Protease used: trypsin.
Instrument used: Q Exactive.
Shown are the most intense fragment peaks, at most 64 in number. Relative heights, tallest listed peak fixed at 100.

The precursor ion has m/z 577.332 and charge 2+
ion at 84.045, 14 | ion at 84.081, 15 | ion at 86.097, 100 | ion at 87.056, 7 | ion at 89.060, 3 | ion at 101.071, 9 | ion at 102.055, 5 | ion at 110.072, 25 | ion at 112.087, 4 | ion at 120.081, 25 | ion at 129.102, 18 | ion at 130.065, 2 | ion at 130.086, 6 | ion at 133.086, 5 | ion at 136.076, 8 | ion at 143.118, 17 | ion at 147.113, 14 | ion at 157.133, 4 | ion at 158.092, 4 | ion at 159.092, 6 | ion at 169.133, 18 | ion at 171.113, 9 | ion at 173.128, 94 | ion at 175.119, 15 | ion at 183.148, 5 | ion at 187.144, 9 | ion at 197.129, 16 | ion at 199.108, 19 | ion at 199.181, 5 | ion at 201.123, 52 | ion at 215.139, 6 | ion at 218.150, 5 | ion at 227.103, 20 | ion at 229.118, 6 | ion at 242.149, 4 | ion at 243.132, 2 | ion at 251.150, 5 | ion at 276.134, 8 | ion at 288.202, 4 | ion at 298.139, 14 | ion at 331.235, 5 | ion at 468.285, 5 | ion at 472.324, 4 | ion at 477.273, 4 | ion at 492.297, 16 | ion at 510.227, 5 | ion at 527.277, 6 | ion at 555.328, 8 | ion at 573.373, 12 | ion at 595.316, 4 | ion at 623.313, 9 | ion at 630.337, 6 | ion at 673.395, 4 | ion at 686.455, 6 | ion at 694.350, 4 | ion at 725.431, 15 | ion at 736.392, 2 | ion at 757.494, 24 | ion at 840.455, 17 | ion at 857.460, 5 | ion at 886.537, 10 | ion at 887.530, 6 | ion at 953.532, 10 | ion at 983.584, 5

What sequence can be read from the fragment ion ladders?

Precursor (2+) at m/z 577.332: neutral mass 1152.649 Da.

y series | from C-terminus | start H2O + H+ (19.018):
y1 147.113: +128.095 = K
y2 218.150: +71.037 = A
y3 331.235: +113.085 = L/I
y4 468.285: +137.050 = H
y5 555.328: +87.043 = S
y7 725.431: +170.103 = a mass that would fit A + V, or G + L/I
y8 840.455: +115.024 = D
y9 953.532: +113.077 = L/I
From the last y ion to the intact peptide (MH+): 200.12 = a mass that would fit L/I + S, or T + V

From these steps alone: {200.12}LD{170.103}SHLAK. L stands for leucine or isoleucine, which have the same mass.

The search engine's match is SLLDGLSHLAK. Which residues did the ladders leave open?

Gap 200.12 -> SL (200.116)
Gap 170.103 -> GL (170.106)
The peptide's calculated mass is 1152.650 Da.

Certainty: high
Matched peaks:
* 84.081 = immonium K-NH3
* 86.097 = immonium L/I
* 110.072 = immonium H
* 129.102 = y1-H2O
* 130.086 = y1-NH3
* 147.113 = y1
* 173.128 = a2
* 201.123 = b2
* 218.150 = y2
* 229.118 = int LD
* 251.150 = int HL
* 331.235 = y3
* 468.285 = y4
* 477.273 = y9++
* 555.328 = y5
* 725.431 = y7
* 840.455 = y8
* 953.532 = y9
Probable second peptide in the scan: VAPEALTLLAR (2+), giving b2 171.113, y1 175.119, y4 472.324, y5 573.373, y6 686.455, y7 757.494, y8 886.537, y9 983.584